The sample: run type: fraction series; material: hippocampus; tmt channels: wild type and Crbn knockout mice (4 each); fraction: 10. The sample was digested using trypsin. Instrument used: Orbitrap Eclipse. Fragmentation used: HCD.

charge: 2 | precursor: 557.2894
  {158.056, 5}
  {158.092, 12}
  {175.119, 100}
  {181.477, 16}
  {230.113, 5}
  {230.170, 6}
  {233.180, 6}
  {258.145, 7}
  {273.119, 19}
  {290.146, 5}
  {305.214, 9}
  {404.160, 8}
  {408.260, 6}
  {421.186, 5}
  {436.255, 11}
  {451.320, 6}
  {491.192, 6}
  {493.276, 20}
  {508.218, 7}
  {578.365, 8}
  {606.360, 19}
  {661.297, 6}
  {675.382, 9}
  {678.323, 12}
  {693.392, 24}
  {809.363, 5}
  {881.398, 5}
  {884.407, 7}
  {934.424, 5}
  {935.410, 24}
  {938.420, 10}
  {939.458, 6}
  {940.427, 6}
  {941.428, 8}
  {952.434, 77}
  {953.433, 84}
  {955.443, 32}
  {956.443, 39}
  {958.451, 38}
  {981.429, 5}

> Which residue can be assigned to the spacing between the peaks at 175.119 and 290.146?
A difference of 115.027 is observed; it matches aspartate (D), residue mass 115.027.

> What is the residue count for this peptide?
Number of residues: 7.

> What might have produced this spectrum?
[TMTpro]-MGLSMDR
Match confidence: very strong, 99%

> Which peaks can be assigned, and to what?
158.092: y1-NH3, 175.119: y1, 258.145: int GLS, 273.119: y2-NH3, 290.146: y2, 305.214: tag ion, 404.160: y3-NH3, 408.260: a1, 421.186: y3, 436.255: b1, 491.192: y4-NH3, 493.276: b2, 508.218: y4, 578.365: a3, 606.360: b3, 661.297: y6-NH3, 675.382: b4-H2O, 678.323: y6, 693.392: b4, 939.458: b6